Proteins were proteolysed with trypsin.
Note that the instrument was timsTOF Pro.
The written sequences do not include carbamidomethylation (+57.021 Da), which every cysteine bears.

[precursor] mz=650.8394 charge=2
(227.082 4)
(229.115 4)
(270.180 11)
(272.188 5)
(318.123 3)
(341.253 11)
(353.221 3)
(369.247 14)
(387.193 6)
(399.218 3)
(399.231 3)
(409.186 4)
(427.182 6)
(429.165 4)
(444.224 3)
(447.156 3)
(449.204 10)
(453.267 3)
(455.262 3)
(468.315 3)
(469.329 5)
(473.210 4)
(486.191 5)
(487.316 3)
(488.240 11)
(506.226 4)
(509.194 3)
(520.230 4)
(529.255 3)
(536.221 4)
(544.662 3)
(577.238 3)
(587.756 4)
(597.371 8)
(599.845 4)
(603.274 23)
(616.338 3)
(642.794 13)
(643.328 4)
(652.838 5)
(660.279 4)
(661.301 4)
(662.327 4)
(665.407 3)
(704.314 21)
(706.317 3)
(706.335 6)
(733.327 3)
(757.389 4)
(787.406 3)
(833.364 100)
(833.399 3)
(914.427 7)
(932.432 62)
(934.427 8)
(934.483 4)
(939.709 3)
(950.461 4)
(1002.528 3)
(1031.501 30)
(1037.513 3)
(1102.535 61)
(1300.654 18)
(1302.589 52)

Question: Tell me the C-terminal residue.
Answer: R, that is, arginine.

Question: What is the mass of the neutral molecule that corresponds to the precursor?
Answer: From (m/z − 1.00728) × 2 we get 1299.664 Da.

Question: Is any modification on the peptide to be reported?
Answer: Nope.

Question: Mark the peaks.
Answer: 270.180: b3; 341.253: a4; 369.247: b4; 387.193: y3; 468.315: b5; 488.240: y4; 597.371: b6; 603.274: y5; 704.314: y6; 833.364: y7; 914.427: y8-H2O; 932.432: y8; 1031.501: y9; 1102.535: y10

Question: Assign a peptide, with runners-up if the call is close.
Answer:
#1 VVAVVETDTPDR [99%]